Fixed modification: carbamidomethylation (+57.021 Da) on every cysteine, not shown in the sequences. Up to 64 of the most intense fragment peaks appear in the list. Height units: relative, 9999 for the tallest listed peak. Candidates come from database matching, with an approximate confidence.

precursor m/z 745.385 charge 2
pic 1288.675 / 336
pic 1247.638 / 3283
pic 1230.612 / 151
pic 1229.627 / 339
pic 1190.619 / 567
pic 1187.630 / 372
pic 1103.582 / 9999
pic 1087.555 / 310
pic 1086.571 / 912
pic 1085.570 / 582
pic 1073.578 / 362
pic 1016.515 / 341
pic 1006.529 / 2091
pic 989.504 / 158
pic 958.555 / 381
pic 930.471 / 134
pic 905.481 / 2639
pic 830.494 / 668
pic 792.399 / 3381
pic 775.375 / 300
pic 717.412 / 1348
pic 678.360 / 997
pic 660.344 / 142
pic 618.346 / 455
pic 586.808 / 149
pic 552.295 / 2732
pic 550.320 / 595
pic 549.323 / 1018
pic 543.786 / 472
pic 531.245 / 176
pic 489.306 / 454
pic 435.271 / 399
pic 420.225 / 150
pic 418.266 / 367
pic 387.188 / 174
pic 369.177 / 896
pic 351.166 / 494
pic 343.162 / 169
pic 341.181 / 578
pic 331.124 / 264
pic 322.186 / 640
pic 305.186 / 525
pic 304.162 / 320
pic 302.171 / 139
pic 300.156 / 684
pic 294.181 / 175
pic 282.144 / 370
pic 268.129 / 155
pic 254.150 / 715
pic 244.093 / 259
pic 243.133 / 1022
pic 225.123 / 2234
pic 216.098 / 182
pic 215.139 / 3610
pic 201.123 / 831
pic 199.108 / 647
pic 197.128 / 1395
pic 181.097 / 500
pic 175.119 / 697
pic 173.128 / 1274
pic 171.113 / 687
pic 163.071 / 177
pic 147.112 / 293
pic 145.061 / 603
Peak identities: {"145.061": "int(GS)", "171.113": "int(LG)", "175.119": "y1", "181.097": "int(PT-H2O)", "199.108": "int(PT)", "215.139": "a2", "216.098": "int(NE-CO)", "225.123": "b2-H2O", "243.133": "b2", "244.093": "int(NE)", "282.144": "b3-H2O", "300.156": "b3", "322.186": "y2", "343.162": "int(GSPT)", "369.177": "b4-H2O", "387.188": "b4", "435.271": "y3", "543.786": "y9-NH3++", "552.295": "y9++", "586.808": "y10-H2O++", "660.344": "y5-H2O", "678.360": "y5", "775.375": "y6-NH3", "792.399": "y6", "905.481": "y7", "989.504": "y8-NH3", "1006.529": "y8", "1085.570": "y9-H2O", "1103.582": "y9", "1190.619": "y10", "1229.627": "y11-H2O", "1230.612": "y11-NH3", "1247.638": "y11"}
Candidate sequences:
1. ELGSPTLNENLFR, probability 99%
Calculated mass: 1488.7573 Da
Explained intensity: 73%
Cleavages seen: 10 of 12
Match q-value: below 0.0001
From protein: DNA-directed RNA polymerase subunit alpha (rpoA, Q6MJ36)
Probable co-eluting peptide: SLTNDQIVEALSAK, charge 2, m/z 744.90; its peaks: y1 147.112, b2 201.123, b3 302.171, y4 418.266, y5 489.306, y6 618.346, y7 717.412, y8 830.494, y9 958.555, y10 1073.578, y11 1187.630, y12 1288.675

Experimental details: Experimental condition: organism: Bdellovibrio bacteriovorus; material: cells; extract: whole cell extract; method: Q Exactive, HCD, 120 min gradient. Proteins were digested with trypsin. Fragmentation method: HCD.